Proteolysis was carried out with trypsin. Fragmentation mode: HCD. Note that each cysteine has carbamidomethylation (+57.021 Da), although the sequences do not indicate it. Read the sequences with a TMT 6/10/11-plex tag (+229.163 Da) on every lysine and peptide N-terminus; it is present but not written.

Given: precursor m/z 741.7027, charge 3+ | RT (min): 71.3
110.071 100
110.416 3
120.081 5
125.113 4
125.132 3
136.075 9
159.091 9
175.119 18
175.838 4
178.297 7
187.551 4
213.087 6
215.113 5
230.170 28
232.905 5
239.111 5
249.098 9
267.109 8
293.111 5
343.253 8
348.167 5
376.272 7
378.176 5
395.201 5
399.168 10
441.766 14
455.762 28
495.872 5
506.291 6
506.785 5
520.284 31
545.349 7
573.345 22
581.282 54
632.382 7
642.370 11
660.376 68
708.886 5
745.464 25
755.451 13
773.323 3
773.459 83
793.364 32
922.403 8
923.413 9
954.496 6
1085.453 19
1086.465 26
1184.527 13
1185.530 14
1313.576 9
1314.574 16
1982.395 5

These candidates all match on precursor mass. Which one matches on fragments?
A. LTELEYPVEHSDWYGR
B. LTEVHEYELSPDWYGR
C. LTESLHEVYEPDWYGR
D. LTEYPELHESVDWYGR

Choice C (LTESLHEVYEPDWYGR).

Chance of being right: 99%
Assignments: y1 (175.119), y3 (395.201), y4 (581.282), y6 (793.364), y7 (922.403), y9 (1184.527), y10 (1313.576), b1 (343.253), b3 (573.345), b4 (660.376), b5 (773.459), b6(2+) (455.762), b7(2+) (520.284), y2-17 (215.113), y3-17 (378.176), b4-18 (642.370), b5-18 (755.451), a3 (545.349), a4 (632.382), a5 (745.464), int(PD) (213.087), int(HE-28) (239.111), int(HE-18) (249.098), int(HE) (267.109), int(YE) (293.111), int(PDW) (399.168), Imm-H (110.071), Imm-Y (136.075), Imm-W (159.091), cleaved tag (230.170), y7 13C (923.413), y9 13C (1185.530)